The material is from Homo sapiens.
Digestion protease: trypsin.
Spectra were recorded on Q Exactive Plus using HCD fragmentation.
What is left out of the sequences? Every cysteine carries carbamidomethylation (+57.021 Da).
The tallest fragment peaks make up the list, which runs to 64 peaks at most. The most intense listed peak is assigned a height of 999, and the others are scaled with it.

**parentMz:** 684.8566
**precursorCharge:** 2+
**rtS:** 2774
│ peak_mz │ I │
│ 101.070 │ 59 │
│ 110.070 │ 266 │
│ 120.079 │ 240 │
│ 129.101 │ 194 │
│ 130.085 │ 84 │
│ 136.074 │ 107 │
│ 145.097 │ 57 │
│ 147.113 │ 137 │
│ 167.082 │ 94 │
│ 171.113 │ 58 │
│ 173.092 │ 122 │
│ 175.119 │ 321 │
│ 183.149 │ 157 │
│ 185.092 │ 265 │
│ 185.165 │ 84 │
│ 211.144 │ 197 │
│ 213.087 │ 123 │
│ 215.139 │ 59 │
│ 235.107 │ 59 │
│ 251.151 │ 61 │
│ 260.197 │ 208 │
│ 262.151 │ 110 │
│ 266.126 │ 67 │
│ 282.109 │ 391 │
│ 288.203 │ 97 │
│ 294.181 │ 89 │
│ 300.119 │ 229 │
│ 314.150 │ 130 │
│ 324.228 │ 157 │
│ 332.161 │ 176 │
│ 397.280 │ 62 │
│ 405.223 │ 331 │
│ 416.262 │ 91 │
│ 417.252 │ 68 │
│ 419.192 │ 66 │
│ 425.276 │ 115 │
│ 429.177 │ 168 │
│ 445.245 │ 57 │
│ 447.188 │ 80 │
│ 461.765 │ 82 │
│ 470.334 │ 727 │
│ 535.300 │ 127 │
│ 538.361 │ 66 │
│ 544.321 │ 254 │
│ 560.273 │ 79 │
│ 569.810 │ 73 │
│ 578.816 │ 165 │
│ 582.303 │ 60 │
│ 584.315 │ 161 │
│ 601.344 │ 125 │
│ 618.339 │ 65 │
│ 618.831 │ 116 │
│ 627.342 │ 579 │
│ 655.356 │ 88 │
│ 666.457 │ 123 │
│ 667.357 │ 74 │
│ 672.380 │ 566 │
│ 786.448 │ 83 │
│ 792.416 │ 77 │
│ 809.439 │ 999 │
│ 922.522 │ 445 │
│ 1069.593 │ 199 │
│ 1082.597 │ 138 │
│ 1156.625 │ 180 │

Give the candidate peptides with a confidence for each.
* DPSFLHQQQLR (high, 99%)

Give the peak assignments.
y1 +R 175.12
y2 +L 288.20
y3 +Q 416.26
y4 +Q 544.32
y5 +Q 672.38
y6 +H 809.44
y6 2+ 405.22
y7 +L 922.52
y7 2+ 461.77
y8 +F 1069.59
y8 2+ 535.30
y9 +S 1156.63
y9 2+ 578.82
y10 2+ +P 627.34
b2 +DP 213.09
b3 +S 300.12
b4 +F 447.19
b5 +L 560.27
y5-NH3 655.36
y6-NH3 792.42
y9-H2O 2+ 569.81
y10-H2O 2+ 618.34
y10-NH3 2+ 618.83
b3-H2O 282.11
b4-H2O 429.18
a2 185.09
a4 419.19
SF internal 235.11
LH internal 251.15
HQ internal 266.13
PSF-H2O internal 314.15
PSF internal 332.16
PSFL internal 445.25
PSFLH internal 582.30
Q immonium 101.07
H immonium 110.07
F immonium 120.08